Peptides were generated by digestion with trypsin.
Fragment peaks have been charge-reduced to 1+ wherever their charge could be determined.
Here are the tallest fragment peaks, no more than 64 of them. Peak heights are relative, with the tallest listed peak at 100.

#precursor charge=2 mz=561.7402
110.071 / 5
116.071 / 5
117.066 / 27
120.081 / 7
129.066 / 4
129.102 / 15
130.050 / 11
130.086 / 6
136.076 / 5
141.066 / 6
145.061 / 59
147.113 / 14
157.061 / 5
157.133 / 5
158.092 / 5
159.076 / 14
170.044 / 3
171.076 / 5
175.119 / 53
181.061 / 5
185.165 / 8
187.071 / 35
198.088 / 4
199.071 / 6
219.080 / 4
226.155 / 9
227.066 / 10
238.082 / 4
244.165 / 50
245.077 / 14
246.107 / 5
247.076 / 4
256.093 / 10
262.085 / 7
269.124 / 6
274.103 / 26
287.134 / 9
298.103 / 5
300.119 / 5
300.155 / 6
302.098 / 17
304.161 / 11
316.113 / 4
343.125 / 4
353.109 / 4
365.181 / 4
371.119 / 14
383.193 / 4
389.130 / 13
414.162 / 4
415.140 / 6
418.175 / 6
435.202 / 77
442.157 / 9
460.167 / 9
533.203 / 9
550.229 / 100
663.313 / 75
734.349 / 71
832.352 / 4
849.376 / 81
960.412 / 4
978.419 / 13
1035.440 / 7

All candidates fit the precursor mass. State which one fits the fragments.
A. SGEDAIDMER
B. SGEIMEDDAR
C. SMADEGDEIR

(A)
How many b and y ions does each candidate match? 13 for A, 6 for B and 3 for C.

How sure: 99%
Ion assignments: 550.229 -> y4, 849.376 -> y7, 435.202 -> y3, 663.313 -> y5, 734.349 -> y6, 145.061 -> b2, 175.119 -> y1, 187.071 -> internal-GE, 117.066 -> a2, 274.103 -> b3, 302.098 -> internal-GED, 159.076 -> internal-GE-CO, 245.077 -> internal-ED, 371.119 -> b4-H2O, 389.130 -> b4, 978.419 -> y8, 304.161 -> y2, 256.093 -> b3-H2O, 227.066 -> internal-ED-H2O, 287.134 -> y2-NH3, 442.157 -> b5-H2O, 533.203 -> y4-NH3, 460.167 -> b5, 1035.440 -> y9, 418.175 -> y3-NH3, 300.155 -> internal-DAI, 158.092 -> y1-NH3, 298.103 -> internal-EDA-H2O, 246.107 -> a3, 832.352 -> y7-NH3, 316.113 -> internal-EDA, 219.080 -> internal-DM-CO, 247.076 -> internal-DM, 960.412 -> y8-H2O